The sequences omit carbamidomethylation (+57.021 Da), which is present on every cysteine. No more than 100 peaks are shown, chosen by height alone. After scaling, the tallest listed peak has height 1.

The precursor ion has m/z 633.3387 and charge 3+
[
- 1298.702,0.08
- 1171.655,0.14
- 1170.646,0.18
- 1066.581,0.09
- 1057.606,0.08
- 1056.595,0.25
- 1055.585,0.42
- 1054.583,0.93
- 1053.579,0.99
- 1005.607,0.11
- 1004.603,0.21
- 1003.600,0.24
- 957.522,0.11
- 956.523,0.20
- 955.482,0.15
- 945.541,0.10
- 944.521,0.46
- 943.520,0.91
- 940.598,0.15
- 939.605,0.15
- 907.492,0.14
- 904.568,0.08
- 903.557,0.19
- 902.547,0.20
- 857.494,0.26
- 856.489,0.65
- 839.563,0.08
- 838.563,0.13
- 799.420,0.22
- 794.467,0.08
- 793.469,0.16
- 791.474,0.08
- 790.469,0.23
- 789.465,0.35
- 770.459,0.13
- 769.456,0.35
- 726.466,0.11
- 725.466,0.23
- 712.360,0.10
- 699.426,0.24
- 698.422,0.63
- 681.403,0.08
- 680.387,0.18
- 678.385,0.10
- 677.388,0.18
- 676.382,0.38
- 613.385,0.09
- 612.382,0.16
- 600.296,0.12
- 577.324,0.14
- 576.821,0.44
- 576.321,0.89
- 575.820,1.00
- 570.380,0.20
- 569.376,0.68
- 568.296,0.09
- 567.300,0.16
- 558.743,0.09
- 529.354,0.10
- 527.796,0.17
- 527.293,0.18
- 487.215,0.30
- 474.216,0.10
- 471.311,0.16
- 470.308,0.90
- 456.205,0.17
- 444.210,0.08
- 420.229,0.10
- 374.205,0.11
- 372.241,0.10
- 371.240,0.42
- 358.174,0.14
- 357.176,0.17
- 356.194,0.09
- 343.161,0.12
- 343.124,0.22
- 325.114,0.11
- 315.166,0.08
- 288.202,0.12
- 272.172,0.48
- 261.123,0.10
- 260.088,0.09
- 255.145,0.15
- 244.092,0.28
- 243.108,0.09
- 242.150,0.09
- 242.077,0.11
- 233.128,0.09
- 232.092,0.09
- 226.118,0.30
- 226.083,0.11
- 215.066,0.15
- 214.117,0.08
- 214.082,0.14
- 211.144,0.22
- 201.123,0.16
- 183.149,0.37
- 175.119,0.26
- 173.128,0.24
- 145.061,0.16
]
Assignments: b1 145.06, LS-CO internal 173.13, y1 175.12, LS internal 201.12, VN internal 214.12, NE-H2O internal 226.08, b2-H2O 226.12, LQ internal 242.15, QN internal 243.11, NE internal 244.09, y2-NH3 255.15, y2 272.17, NLS internal 315.17, VNE internal 343.16, LQN internal 356.19, NEL internal 357.18, b3 358.17, y3 371.24, y3 isotope 372.24, y4 470.31, y4 isotope 471.31, b4 487.22, y5 569.38, y5 isotope 570.38, b5 600.30, y6 698.42, y6 isotope 699.43, y7 769.46, y7 isotope 770.46, y8 856.49, y8 isotope 857.49, y9 943.52, y9 isotope 944.52, b8 955.48, y11 1170.65, y11 isotope 1171.66, y12 1298.70
Likeliest peptide: [+43.0058]-TVNELQNLSSAEVVVPR (0.99)
Calculated monoisotopic mass: 1896.9905 Da; Precursor mass error: +2.0 ppm; Protein: Insulin-like growth factor 2 mRNA-binding protein 3 (IGF2BP3, O00425); Position in protein: 509-525; Taxon: Homo sapiens; Order taken from the database: V2-N3, N7-L8

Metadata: Sample source (organism): Homo sapiens. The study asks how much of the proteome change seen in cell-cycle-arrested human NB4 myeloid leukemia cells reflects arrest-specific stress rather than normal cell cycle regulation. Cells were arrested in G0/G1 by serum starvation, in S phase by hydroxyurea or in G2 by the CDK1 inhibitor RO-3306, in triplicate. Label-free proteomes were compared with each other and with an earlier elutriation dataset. Conditions of this sample: strain: NB4; material: cells; medium: RPMI-1640; method: label-free nanoLC-MS/MS, Q Exactive, Top10 HCD. The digest was prepared with trypsin. Fragmented by HCD.